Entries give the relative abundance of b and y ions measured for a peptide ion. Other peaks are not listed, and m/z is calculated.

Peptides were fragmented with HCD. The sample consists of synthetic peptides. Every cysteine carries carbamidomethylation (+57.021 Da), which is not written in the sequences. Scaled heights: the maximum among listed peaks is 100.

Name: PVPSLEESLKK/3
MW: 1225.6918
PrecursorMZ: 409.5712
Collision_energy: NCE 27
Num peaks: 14
147.113 14 y1+
197.128 23 b2+
275.208 7 y2+
294.181 2 b3+
381.213 4 b4+
475.324 8 y4+
494.297 3 b5+
515.793 100 y9++
565.327 5 y10++
604.366 10 y5+
623.340 4 b6+
733.409 7 y6+
846.493 9 y7+
933.525 14 y8+

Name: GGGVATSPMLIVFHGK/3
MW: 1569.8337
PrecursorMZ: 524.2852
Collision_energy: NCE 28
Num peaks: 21
115.050 6 b2+
147.113 9 y1+
172.072 12 b3+
204.134 9 y2+
271.140 22 b4+
341.193 9 y3+
342.177 9 b5+
350.711 5 y6++
443.225 6 b6+
488.262 17 y4+
521.299 100 y9++
564.815 56 y10++
587.330 32 y5+
615.339 30 y11++
650.858 86 y12++
700.414 25 y6+
728.903 5 y14++
813.498 17 y7+
944.539 6 y8+
1041.591 26 y9+
1128.623 9 y10+

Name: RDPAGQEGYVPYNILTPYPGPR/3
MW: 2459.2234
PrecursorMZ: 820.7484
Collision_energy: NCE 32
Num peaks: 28
175.119 5 y1+
272.172 2 y2+
329.193 2 y3+
343.685 4 y6++
394.208 4 y7++
426.246 28 y4+
537.254 7 b10++
585.781 5 b11++
589.309 7 y5+
667.312 4 b12++
686.362 100 y6+
694.372 5 y12++
754.348 2 b7+
780.876 11 b14++
787.410 73 y7+
811.369 2 b8+
900.494 79 y8+
918.470 2 y16++
974.433 4 b9+
1013.578 17 y9+
1046.529 16 y19++
1066.526 3 b19++
1073.501 69 b10+
1127.621 19 y10+
1290.684 8 y11+
1333.617 4 b12+
1387.737 18 y12+
1447.660 9 b13+

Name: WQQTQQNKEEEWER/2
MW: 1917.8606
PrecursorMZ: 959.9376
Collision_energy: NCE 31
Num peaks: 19
175.119 47 y1+
304.162 23 y2+
315.145 94 b2+
443.204 33 b3+
490.241 42 y3+
544.251 11 b4+
619.283 43 y4+
738.839 40 y11++
748.326 50 y5+
800.369 10 b6+
802.869 100 y12++
866.898 51 y13++
877.369 65 y6+
1005.464 50 y7+
1119.506 65 y8+
1247.565 64 y9+
1375.624 31 y10+
1476.671 47 y11+
1604.730 9 y12+

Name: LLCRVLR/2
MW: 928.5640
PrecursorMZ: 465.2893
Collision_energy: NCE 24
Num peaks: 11
175.119 100 y1+
227.175 22 b2+
288.203 8 y2+
321.691 4 b5++
352.205 9 y5++
387.271 7 y3+
408.747 13 y6++
543.307 9 b4+
642.376 11 b5+
703.403 7 y5+
755.460 64 b6+

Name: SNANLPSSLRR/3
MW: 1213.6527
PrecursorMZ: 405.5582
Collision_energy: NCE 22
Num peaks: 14
175.119 1 y1+
202.082 21 b2+
266.172 1 y4++
273.119 4 b3+
309.688 2 y5++
358.214 50 y6++
414.756 38 y7++
471.778 41 y8++
500.246 1 b5+
507.296 100 y9++
531.336 1 y4+
564.318 10 y10++
618.368 1 y5+
715.421 1 y6+

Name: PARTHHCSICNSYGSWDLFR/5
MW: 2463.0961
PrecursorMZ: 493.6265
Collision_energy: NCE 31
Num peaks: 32
169.097 2 b2+
175.119 36 y1+
218.139 6 y3++
316.480 5 b8+++
322.187 73 y2+
325.198 2 b3+
350.686 12 b6++
368.692 2 y5++
407.519 2 b10+++
426.246 2 b4+
430.701 20 b7++
435.271 85 y3+
474.217 47 b8++
474.544 11 b12+++
522.251 15 y8++
530.759 30 b9++
550.298 100 y4+
563.305 25 b5+
565.767 16 y9++
610.774 25 b10++
622.788 5 y10++
667.796 49 b11++
700.364 13 b6+
702.804 28 y11++
711.312 26 b12++
736.378 23 y5+
792.843 2 b13++
821.354 11 b14++
823.410 12 y6+
880.431 25 y7+
1043.495 2 y8+
1060.510 4 b9+

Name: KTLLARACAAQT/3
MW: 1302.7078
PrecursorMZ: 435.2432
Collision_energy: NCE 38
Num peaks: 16
120.066 100 y1+
230.150 9 b2+
248.124 2 y2+
342.232 2 b6++
343.234 10 b3+
377.750 8 b7++
456.318 2 b4+
457.766 24 b8++
493.284 12 b9++
528.803 4 b10++
683.456 3 b6+
754.493 3 b7+
914.524 3 b8+
985.561 6 b9+
1056.598 9 b10+
1074.572 2 y10+

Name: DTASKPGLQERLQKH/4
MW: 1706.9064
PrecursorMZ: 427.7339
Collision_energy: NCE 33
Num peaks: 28
156.077 100 y1+
217.082 16 b2+
284.172 4 y2+
288.119 1 b3+
341.211 1 y5++
351.205 1 y8+++
370.212 1 y9+++
395.207 1 b11+++
402.563 8 y10+++
405.733 2 y6++
412.230 1 y3+
445.261 6 y11+++
469.762 4 y7++
474.272 4 y12+++
497.951 10 y13+++
518.286 1 b14+++
525.314 1 y4+
526.304 9 y8++
531.634 1 y14+++
554.815 7 y9++
603.341 63 y10++
667.389 2 y11++
710.905 1 y12++
810.458 1 y6+
938.517 1 y7+
1051.601 9 y8+
1108.622 1 y9+
1205.675 1 y10+

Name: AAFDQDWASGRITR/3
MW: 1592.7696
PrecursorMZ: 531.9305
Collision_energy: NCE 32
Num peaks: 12
143.081 16 b2+
175.119 12 y1+
290.150 4 b3+
345.206 5 y6++
380.725 6 y7++
405.177 3 b4+
473.764 39 y8++
531.278 41 y9++
595.307 63 y10++
652.821 100 y11++
726.355 100 y12++
761.873 15 y13++

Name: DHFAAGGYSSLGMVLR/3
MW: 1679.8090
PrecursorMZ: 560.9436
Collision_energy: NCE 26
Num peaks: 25
175.119 5 y1+
253.093 4 b2+
259.660 1 y4++
288.203 4 y2+
328.643 1 b7++
344.712 3 y6++
387.271 8 y3+
388.228 1 y7++
400.162 4 b3+
410.175 7 b8++
431.744 1 y8++
453.691 4 b9++
471.199 3 b4+
518.312 12 y4+
542.236 4 b5+
575.333 100 y5+
582.259 2 b12++
599.257 3 b6+
656.279 29 b7+
688.417 16 y6+
775.449 15 y7+
819.342 14 b8+
862.482 10 y8+
906.374 3 b9+
993.406 9 b10+

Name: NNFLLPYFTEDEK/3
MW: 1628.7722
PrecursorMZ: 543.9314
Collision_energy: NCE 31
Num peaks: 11
147.113 100 y1+
229.093 66 b2+
276.155 39 y2+
376.162 72 b3+
489.246 30 b4+
514.732 9 y8++
520.225 7 y4+
602.330 22 b5+
768.341 22 y6+
931.404 7 y7+
1028.457 11 y8+

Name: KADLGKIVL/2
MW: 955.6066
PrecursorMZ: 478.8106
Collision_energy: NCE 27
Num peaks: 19
132.102 15 y1+
200.139 10 b2+
231.170 55 y2+
243.140 1 b5++
307.187 3 b6++
315.166 16 b3+
344.254 2 y3+
363.729 23 b7++
413.263 100 b8++
428.250 13 b4+
472.349 3 y4+
485.272 14 b5+
529.371 13 y5+
613.367 49 b6+
642.455 11 y6+
726.451 52 b7+
757.482 20 y7+
825.519 12 b8+
828.519 24 y8+